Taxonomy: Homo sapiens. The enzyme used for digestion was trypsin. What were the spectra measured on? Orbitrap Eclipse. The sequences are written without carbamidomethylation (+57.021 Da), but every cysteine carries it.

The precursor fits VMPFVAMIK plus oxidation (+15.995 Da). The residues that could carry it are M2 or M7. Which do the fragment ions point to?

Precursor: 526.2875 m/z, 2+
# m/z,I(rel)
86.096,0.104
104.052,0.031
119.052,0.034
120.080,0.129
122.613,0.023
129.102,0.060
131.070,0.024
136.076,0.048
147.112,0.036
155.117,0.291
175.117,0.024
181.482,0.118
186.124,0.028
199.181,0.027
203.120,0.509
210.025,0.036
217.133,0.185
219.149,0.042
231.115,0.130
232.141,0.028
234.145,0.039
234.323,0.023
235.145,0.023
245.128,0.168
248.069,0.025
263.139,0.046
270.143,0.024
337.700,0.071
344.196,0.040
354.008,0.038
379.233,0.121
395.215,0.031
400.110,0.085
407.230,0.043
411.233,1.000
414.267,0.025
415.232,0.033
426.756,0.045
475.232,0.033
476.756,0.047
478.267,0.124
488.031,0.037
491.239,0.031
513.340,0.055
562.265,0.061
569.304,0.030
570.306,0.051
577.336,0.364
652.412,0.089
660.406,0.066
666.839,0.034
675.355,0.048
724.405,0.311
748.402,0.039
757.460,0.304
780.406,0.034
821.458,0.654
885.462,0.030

The ion evidence from y7^2+ at 411.233, y5 at 577.336 and y7 at 821.458 matches a modified M7 and not a modification on M2. M7 carries the modification: VMPFVAM(ox)IK.

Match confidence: firm
Fragment assignments: 147.112 is y1, 407.230 is y3, 478.267 is y4, 577.336 is y5, 724.405 is y6, 821.458 is y7, 411.233 is y7^2+, 476.756 is y8^2+, 231.115 is b2, 475.232 is b4, 129.102 is y1-18, 414.267 is y4-64, 513.340 is y5-64, 660.406 is y6-64, 757.460 is y7-64, 379.233 is y7-64^2+, 203.120 is a2, 217.133 is internal PF-28, 245.128 is internal PF, 344.196 is internal PFV, 415.232 is internal PFVA, 562.265 is internal PFVAM(ox), 675.355 is internal PFVAM(ox)I, 86.096 is imm(L/I), 104.052 is imm(M), 120.080 is imm(F)